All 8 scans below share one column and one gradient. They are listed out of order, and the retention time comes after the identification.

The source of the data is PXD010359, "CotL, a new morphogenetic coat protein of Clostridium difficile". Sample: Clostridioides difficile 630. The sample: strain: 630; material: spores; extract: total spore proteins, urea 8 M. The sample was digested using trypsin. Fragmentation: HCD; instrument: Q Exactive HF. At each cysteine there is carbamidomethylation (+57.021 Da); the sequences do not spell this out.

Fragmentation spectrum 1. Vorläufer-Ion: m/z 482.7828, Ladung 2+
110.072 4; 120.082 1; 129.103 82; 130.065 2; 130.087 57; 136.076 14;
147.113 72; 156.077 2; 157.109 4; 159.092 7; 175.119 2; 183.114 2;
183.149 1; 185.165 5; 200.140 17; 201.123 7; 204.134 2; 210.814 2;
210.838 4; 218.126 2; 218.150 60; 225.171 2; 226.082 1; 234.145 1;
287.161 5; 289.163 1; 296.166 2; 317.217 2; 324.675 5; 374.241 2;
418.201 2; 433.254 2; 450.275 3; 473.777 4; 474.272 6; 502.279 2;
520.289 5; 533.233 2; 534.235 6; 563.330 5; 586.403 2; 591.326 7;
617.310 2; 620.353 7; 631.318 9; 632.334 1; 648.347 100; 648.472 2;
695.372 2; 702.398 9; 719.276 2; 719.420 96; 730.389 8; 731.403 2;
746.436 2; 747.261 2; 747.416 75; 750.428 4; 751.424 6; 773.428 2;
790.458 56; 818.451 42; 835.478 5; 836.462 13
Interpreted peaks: 129.103 [y(1)-H2O]; 130.087 [y(1)-NH3]; 136.076 [immonium Y]; 147.113 [y(1)]; 200.140 [y(2)-H2O]; 201.123 [y(2)-NH3]; 218.150 [y(2)]; 287.161 [b(5)-H2O 2+]; 296.166 [b(5) 2+]; 317.217 [y(3)]; 324.675 [b(6) 2+]; 374.241 [y(4)]; 433.254 [b(3)]; 473.777 [precursor-H2O 2+]; 474.272 [precursor-NH3 2+]; 502.279 [b(4)-H2O]; 520.289 [b(4)]; 563.330 [a(5)]; 591.326 [b(5)]; 620.353 [a(6)]; 631.318 [b(6)-NH3]; 648.347 [b(6)]; 695.372 [y(7)]; 719.420 [a(7)]; 730.389 [b(7)-NH3]; 747.416 [b(7)]; 790.458 [a(8)]; 818.451 [b(8)]
Call: RLYSAGVAK (0.99)
Elution time: 19.0 minutes

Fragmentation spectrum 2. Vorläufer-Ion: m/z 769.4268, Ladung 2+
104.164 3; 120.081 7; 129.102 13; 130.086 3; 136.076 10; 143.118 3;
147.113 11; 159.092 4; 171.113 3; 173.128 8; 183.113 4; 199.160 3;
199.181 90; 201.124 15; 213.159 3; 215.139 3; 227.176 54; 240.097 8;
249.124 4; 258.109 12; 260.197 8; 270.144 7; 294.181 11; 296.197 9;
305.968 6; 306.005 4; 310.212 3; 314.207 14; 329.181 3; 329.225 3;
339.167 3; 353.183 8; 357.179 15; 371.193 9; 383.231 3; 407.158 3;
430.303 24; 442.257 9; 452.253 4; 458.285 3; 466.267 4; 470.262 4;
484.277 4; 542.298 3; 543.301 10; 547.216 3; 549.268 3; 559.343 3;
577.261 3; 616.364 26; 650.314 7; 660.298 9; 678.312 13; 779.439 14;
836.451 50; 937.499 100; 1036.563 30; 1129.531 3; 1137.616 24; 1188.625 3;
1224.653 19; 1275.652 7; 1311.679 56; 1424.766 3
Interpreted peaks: 129.102 [y(1)-H2O]; 130.086 [y(1)-NH3]; 136.076 [immonium Y]; 143.118 [int(GL-CO)]; 147.113 [y(1)]; 171.113 [int(GL)]; 173.128 [int(LS-CO)]; 183.113 [int(LS-H2O)]; 199.181 [a(2)]; 201.124 [int(LS)]; 227.176 [b(2)]; 260.197 [y(2)]; 296.197 [b(3)-H2O]; 314.207 [b(3)]; 357.179 [int(GEGL)]; 383.231 [b(4)-H2O]; 407.158 [int(GYGE)]; 430.303 [y(4)]; 484.277 [b(5)-H2O]; 559.343 [y(5)]; 616.364 [y(6)]; 836.451 [y(8)]; 937.499 [y(9)]; 1036.563 [y(10)]; 1137.616 [y(11)]; 1224.653 [y(12)]; 1311.679 [y(13)]; 1424.766 [y(14)]
Call: ILSSTVTGYGEGLIK (0.99)
Elution time: 68.6 minutes

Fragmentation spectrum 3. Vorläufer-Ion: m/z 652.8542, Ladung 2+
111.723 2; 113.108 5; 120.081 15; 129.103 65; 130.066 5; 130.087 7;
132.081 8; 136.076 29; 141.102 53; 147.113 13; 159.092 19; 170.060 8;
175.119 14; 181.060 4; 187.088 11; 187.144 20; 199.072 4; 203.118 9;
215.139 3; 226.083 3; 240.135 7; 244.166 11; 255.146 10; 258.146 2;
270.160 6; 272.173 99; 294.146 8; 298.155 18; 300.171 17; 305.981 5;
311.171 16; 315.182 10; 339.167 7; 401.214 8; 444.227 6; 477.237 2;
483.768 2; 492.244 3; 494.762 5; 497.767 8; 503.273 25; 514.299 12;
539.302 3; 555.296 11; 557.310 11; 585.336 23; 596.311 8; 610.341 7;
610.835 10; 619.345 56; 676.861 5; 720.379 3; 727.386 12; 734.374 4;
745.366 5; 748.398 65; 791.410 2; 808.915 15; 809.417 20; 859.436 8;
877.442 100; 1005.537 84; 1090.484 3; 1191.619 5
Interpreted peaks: 136.076 [immonium Y]; 159.092 [immonium W]; 175.119 [y(1)]; 240.135 [int(KE-H2O)]; 255.146 [y(2)-NH3]; 258.146 [int(KE)]; 272.173 [y(2)]; 300.171 [b(2)]; 315.182 [int(WK)]; 401.214 [y(3)]; 444.227 [int(WKE)]; 477.237 [int(EYAI)]; 492.244 [int(KEYA)]; 494.762 [y(8)-NH3 2+]; 503.273 [y(8) 2+]; 514.299 [y(4)]; 539.302 [b(4)-H2O]; 557.310 [b(4)]; 585.336 [y(5)]; 596.311 [y(9) 2+]; 720.379 [b(5)]; 748.398 [y(6)]; 791.410 [b(6)]; 859.436 [y(7)-H2O]; 877.442 [y(7)]; 1005.537 [y(8)]; 1191.619 [y(9)]
Call: IWKEYAIEPR (0.99)
Elution time: 45.3 minutes

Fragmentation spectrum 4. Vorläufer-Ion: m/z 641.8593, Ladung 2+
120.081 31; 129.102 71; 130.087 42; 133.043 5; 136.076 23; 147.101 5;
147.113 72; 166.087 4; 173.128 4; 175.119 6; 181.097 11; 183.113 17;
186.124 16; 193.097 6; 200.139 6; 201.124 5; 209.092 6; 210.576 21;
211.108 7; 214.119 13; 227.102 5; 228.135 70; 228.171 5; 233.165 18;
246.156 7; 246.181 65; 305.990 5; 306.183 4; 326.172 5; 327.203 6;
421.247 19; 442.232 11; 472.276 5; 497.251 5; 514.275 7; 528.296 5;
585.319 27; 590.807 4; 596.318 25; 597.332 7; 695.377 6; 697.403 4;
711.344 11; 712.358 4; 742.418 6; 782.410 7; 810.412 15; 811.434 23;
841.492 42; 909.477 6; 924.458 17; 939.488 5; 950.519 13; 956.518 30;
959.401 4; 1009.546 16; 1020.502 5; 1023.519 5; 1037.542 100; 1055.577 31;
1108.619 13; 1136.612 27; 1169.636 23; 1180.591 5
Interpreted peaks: 129.102 [y(1)-H2O]; 130.087 [y(1)-NH3]; 147.113 [y(1)]; 186.124 [int(NV-CO)]; 200.139 [a(2)]; 209.092 [int(PE-H2O)]; 211.108 [b(2)-NH3]; 214.119 [int(NV)]; 227.102 [int(PE)]; 228.135 [b(2)]; 228.171 [y(2)-H2O]; 246.181 [y(2)]; 326.172 [int(PEV)]; 327.203 [b(3)]; 421.247 [y(7) 2+]; 442.232 [b(4)]; 472.276 [y(4)]; 497.251 [int(RNPE)]; 528.296 [y(9) 2+]; 585.319 [y(10) 2+]; 697.403 [b(6)]; 742.418 [y(6)]; 811.434 [b(7)]; 841.492 [y(7)]; 939.488 [y(8)-NH3]; 956.518 [y(8)]; 1009.546 [a(9)]; 1020.502 [b(9)-NH3]; 1037.542 [b(9)]; 1055.577 [y(9)]; 1108.619 [a(10)]; 1136.612 [b(10)]; 1169.636 [y(10)]
Call: INVDVRNPEVK (0.99)
Elution time: 36.3 minutes

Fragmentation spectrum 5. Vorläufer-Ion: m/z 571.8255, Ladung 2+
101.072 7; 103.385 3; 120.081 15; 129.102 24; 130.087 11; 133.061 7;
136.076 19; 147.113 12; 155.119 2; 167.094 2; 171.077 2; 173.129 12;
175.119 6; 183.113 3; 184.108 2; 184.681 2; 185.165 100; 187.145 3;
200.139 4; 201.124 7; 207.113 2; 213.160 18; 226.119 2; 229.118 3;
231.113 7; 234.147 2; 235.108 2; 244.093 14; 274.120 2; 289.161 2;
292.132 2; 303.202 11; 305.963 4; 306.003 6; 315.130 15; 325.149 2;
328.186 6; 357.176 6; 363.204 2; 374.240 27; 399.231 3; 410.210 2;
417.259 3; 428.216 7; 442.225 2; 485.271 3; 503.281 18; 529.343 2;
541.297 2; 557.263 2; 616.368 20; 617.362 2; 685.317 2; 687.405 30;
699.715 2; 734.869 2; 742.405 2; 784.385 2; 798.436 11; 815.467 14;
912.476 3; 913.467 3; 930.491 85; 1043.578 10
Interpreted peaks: 101.072 [immonium Q]; 129.102 [y(1)-H2O]; 130.087 [y(1)-NH3]; 147.113 [y(1)]; 185.165 [a(2)]; 201.124 [int(ID-CO)]; 213.160 [b(2)]; 229.118 [int(ID)]; 244.093 [int(DQ)]; 303.202 [y(3)]; 315.130 [int(DQA)]; 328.186 [b(3)]; 357.176 [int(IDQ)]; 374.240 [y(4)]; 399.231 [y(8)-H2O 2+]; 428.216 [int(IDQA)]; 485.271 [y(5)-H2O]; 503.281 [y(5)]; 616.368 [y(6)]; 687.405 [y(7)]; 798.436 [y(8)-NH3]; 815.467 [y(8)]; 912.476 [y(9)-H2O]; 913.467 [y(9)-NH3]; 930.491 [y(9)]; 1043.578 [y(10)]
Call: VIDQAIEAGVK (0.99)
Elution time: 42.1 minutes

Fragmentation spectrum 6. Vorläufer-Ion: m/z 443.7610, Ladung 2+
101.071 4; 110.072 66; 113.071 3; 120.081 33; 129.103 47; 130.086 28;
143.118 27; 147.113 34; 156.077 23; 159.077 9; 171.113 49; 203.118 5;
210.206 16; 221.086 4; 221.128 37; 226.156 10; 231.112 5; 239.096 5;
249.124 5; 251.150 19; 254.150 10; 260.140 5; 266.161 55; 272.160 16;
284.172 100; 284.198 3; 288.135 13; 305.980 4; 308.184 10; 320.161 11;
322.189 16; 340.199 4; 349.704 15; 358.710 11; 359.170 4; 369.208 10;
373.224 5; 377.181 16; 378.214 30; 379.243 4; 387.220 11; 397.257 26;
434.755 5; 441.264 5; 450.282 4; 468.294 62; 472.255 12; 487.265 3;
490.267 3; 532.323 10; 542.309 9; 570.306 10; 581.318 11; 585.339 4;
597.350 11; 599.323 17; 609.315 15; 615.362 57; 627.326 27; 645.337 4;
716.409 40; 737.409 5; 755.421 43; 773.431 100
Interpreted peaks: 110.072 [immonium H]; 120.081 [immonium F]; 129.103 [y(1)-H2O]; 130.086 [y(1)-NH3]; 143.118 [a(2)]; 147.113 [y(1)]; 159.077 [int(GT)]; 171.113 [b(2)]; 221.128 [int(TF-CO)]; 231.112 [int(TF-H2O)]; 249.124 [int(TF)]; 251.150 [int(LH)]; 254.150 [b(3)-H2O]; 266.161 [y(2)-H2O]; 272.160 [b(3)]; 284.172 [y(2)]; 308.184 [y(5) 2+]; 320.161 [int(TFA)]; 322.189 [int(ALH)]; 349.704 [y(6)-H2O 2+]; 358.710 [y(6) 2+]; 377.181 [int(GTFA)]; 378.214 [y(7)-H2O 2+]; 379.243 [y(3)-H2O]; 387.220 [y(7) 2+]; 397.257 [y(3)]; 434.755 [precursor-H2O 2+]; 450.282 [y(4)-H2O]; 468.294 [y(4)]; 472.255 [b(5)-H2O]; 490.267 [b(5)]; 585.339 [b(6)-H2O]; 615.362 [y(5)]; 716.409 [y(6)]; 755.421 [y(7)-H2O]; 773.431 [y(7)]
Call: LGTFALHK (0.99)
Elution time: 36.1 minutes

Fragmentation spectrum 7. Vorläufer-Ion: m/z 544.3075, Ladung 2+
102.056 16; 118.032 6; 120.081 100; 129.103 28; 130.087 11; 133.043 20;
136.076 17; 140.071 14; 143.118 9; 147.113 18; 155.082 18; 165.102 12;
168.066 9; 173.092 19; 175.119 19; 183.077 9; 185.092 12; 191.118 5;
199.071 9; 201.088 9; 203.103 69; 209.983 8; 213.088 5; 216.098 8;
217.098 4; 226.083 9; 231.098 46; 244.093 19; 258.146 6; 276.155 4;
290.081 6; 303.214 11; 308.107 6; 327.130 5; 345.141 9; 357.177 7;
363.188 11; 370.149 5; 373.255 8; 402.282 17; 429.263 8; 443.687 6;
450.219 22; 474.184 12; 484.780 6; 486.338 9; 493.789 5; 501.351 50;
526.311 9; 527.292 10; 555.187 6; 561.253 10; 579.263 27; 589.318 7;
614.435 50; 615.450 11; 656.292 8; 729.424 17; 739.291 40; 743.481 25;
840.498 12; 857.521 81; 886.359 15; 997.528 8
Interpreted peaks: 102.056 [immonium E]; 129.103 [y(1)-H2O]; 130.087 [y(1)-NH3]; 147.113 [y(1)]; 203.103 [a(2)]; 213.088 [b(2)-H2O]; 216.098 [int(EN-CO)]; 226.083 [int(EN-H2O)]; 231.098 [b(2)]; 244.093 [int(EN)]; 303.214 [y(2)]; 327.130 [b(3)-H2O]; 345.141 [b(3)]; 357.177 [int(NEI)]; 402.282 [y(3)]; 429.263 [y(7) 2+]; 474.184 [b(4)]; 484.780 [y(8)-H2O 2+]; 493.789 [y(8) 2+]; 501.351 [y(4)]; 614.435 [y(5)]; 743.481 [y(6)]; 840.498 [y(7)-NH3]; 857.521 [y(7)]
Call: TENEIVVRK (0.99)
Apparently also in the isolation window: EAFCESSEK (2+, m/z 543.72): 201.088 [b(2)]; 276.155 [y(2)]; 363.188 [y(3)]; 450.219 [y(4)]; 579.263 [y(5)]; 739.291 [y(6)]; 886.359 [y(7)]
Elution time: 20.4 minutes

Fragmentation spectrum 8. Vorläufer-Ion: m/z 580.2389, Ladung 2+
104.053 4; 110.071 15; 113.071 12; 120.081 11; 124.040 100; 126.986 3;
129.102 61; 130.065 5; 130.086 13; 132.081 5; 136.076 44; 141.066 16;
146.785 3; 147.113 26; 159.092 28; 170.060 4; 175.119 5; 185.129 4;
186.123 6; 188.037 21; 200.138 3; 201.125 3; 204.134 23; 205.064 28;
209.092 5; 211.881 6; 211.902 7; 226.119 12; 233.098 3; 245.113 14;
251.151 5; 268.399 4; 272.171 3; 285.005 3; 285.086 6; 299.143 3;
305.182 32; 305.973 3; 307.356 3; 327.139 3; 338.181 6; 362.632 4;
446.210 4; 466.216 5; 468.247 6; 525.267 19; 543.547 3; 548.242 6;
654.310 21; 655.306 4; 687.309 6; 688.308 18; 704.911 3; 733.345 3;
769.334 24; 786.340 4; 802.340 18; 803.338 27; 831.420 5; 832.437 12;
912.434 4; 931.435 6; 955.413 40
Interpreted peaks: 104.053 [immonium M]; 129.102 [y(1)-H2O]; 130.086 [y(1)-NH3]; 136.076 [immonium Y]; 141.066 [b(2)-CH4SO]; 147.113 [y(1)]; 159.092 [immonium W]; 186.123 [y(2)-H2O]; 204.134 [y(2)]; 205.064 [b(2)]; 305.182 [y(3)]; 468.247 [y(4)]; 525.267 [y(5)]; 548.242 [precursor-CH4SO 2+]; 654.310 [y(6)]; 769.334 [y(7)]; 955.413 [y(8)]
Call: GM(ox)WDEGYTGK (0.99)
Elution time: 32.3 minutes